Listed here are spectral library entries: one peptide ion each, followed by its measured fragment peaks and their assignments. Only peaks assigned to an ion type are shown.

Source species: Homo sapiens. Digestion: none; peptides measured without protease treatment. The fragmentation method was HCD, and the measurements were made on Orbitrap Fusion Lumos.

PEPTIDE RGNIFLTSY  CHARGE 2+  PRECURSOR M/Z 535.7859
120.081	31	immonium F
136.076	26	immonium Y
161.092	9	int TS-CO
171.076	8	int TS-H2O
182.081	72	y1
189.087	19	int TS
233.165	3	int IF-CO
251.103	9	y2-H2O
261.160	2	int IF
269.113	67	y2
294.667	10	b5++
328.173	4	b3
351.210	2	b6++
352.149	3	y3-H2O
370.162	8	y3
392.728	11	b7-H2O++
401.732	8	b7++
413.262	9	a4
436.243	9	b8-H2O++
441.257	39	b4
526.780	4	precursor-H2O++
560.329	9	a5
588.326	69	b5
673.415	42	a6
701.410	100	b6
774.463	33	a7
784.447	34	b7-H2O
802.458	69	b7
861.495	22	a8
871.482	11	b8-H2O
889.489	34	b8
Conf.: 0.99

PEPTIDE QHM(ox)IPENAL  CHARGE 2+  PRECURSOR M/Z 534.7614
110.071	29	immonium H
132.102	45	y1
158.092	8	int NA-CO
186.087	16	int NA
203.139	34	y2
227.103	20	int PE
248.114	12	b2-H2O
249.099	16	b2-NH3
266.124	18	b2
341.146	61	int PEN
395.149	13	b3-H2O
396.132	42	b3-NH3
412.183	24	int PENA
413.159	33	b3
424.689	17	b7-H2O++
433.695	22	b7++
460.209	21	b8-H2O++
460.702	32	b8-NH3++
469.215	11	b8++
508.234	54	b4-H2O
509.216	59	b4-NH3
525.264	9	y5-H2O
526.246	100	b4
543.278	21	y5
734.332	15	b6-H2O
735.316	10	b6-NH3
752.340	28	b6
848.370	12	b7-H2O
849.360	17	b7-NH3
866.384	29	b7
920.400	20	b8-NH3
937.423	10	b8
Conf.: 0.99

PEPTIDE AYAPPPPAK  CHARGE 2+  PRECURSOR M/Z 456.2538
129.102	54	y1-H2O
136.076	60	immonium Y
141.102	17	int AP-CO
147.112	6	y1
169.097	17	int AP
195.113	7	int PP
201.124	7	y2-NH3
207.113	100	a2
235.108	76	b2
255.158	12	y5++
303.684	54	y6++
306.145	12	b3
315.202	8	y3
412.257	50	y4
460.254	5	int PPPPA
509.308	78	y5
606.361	92	y6
677.399	34	y7
Conf.: 0.99

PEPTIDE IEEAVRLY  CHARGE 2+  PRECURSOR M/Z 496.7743
136.076	13	immonium Y
182.081	20	y1
215.139	42	a2
243.134	27	b2
295.165	2	y2
369.258	2	int VRL
372.177	3	b3
451.267	7	y3
456.256	3	int EAVR
550.335	11	y4
621.372	24	y5
698.384	3	b6
732.404	5	y6-H2O
750.415	100	y6
861.446	8	y7-H2O
879.457	57	y7
Conf.: 0.99

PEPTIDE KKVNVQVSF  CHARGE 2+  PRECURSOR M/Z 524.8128
120.081	35	immonium F
166.086	72	y1
235.108	10	y2-H2O
253.118	100	y2
257.198	8	b2
340.708	14	b6-NH3++
342.179	6	int NVQ
349.221	13	b6++
352.188	5	y3
356.266	11	b3
389.752	5	b7-H2O++
390.244	6	b7-NH3++
398.755	10	b7++
433.761	6	b8-NH3++
441.246	8	int VNVQ
442.272	11	b8++
470.310	5	b4
515.807	5	precursor-H2O++
516.301	8	precursor-NH3++
569.379	23	b5
679.427	6	b6-H2O
680.409	17	b6-NH3
697.436	47	b6
768.508	9	a7
778.494	5	b7-H2O
779.478	18	b7-NH3
796.504	61	b7
865.524	7	b8-H2O
883.534	24	b8
Conf.: 0.99